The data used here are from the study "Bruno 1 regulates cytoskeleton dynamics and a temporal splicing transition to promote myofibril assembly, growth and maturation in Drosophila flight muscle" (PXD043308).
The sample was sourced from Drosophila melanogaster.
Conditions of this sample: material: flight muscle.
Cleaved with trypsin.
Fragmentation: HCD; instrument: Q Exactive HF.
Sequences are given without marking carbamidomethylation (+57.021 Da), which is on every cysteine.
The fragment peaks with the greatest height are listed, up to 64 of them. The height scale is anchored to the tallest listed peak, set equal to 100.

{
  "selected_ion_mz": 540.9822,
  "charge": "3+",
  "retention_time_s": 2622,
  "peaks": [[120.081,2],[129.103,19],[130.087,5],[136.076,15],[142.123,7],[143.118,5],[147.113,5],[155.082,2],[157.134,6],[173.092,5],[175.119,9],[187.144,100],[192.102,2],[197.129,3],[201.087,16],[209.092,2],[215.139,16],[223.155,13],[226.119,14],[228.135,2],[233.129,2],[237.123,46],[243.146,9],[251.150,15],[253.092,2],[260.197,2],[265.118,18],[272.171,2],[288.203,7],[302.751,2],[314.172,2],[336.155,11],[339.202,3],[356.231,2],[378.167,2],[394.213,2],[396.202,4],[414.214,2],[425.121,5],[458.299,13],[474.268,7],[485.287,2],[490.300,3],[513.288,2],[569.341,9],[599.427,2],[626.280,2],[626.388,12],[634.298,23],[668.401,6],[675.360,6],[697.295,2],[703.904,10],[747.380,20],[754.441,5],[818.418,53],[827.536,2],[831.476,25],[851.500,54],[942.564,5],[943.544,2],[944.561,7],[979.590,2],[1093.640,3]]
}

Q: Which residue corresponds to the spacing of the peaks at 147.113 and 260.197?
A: The gap is 113.084, which matches leucine or isoleucine (L/I), residue mass 113.084.

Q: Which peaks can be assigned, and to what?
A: 129.103 y1-H2O | 130.087 y1-NH3 | 147.113 y1 | 187.144 a2 | 197.129 b2-H2O | 215.139 b2 | 226.119 internal PGA | 260.197 y2 | 314.172 internal IAE | 356.231 internal LNK | 458.299 y4 | 490.300 y10 2+ | 626.388 y6 | 703.904 y14 2+ | 754.441 y8 | 851.500 y9 | 979.590 y10 | 1093.640 y11

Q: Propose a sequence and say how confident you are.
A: TIAELNKPGAPAPTLK
P(correct): 99%
Other contenders: nothing close